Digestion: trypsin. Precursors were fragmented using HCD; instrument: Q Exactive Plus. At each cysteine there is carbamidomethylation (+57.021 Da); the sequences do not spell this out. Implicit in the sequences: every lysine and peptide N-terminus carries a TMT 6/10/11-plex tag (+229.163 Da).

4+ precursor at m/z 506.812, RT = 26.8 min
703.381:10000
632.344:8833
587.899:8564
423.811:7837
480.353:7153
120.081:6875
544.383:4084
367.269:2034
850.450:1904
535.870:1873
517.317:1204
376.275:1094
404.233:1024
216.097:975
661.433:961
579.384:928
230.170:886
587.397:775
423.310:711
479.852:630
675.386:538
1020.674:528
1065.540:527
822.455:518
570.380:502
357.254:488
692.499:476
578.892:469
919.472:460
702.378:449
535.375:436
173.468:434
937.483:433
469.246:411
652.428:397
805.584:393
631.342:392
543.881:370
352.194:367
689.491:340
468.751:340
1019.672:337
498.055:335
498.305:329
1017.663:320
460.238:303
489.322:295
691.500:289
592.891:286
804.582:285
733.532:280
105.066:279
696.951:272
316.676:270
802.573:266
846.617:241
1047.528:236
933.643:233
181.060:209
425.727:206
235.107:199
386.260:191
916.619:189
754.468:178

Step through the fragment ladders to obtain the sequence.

Precursor record: m/z 506.812 | charge 4+ | neutral mass 2023.219 Da.

y series read C-terminus first; origin at water plus a proton (19.018):
y1 376.275: +357.257 = K(+229.16)
y2 733.532: +357.257 = K(+229.16)
y3 846.617: +113.085 = L/I
From the last y ion to the intact peptide (MH+): 1177.61 = a gap of unknown composition

b series (read from the N-terminus; start 1.007, a proton):
b2 404.233: +403.226 = maybe S + S, after taking off the terminal +229.16
b3 517.317: +113.084 = L/I
b4 632.344: +115.027 = D
b5 703.381: +71.037 = A
b6 850.450: +147.069 = F
b7 937.483: +87.033 = S
b8 1065.540: +128.057 = Q

The complement of y 846.617 lies 113.08 from b 1065.540: L/I

From these steps alone: [403.226 Da]LDAFSQLLKK. L = Leu or Ile.

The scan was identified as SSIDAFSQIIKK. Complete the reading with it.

403.226 Da is (tmt)-SS, whose residues add up to 403.227.
Peptide mass: 2023.229 Da (calculated).

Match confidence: 0.99
Fragment matches: 376.275 is y1; 733.532 is y2; 367.269 is y2++; 846.617 is y3; 423.811 is y3++; 480.353 is y4++; 544.383 is y5++; 587.899 is y6++; 661.433 is y7++; 696.951 is y8++; 754.468 is y9++; 404.233 is b2; 517.317 is b3; 632.344 is b4; 703.381 is b5; 850.450 is b6; 937.483 is b7; 1065.540 is b8; 535.870 is y5-NH3++; 578.892 is y6-H2O++; 579.384 is y6-NH3++; 652.428 is y7-H2O++; 919.472 is b7-H2O; 1047.528 is b8-H2O; 489.322 is a3; 675.386 is a5; 822.455 is a6; 216.097 is int(SQ); 235.107 is int(FS); 120.081 is immonium F; 230.170 is whole tag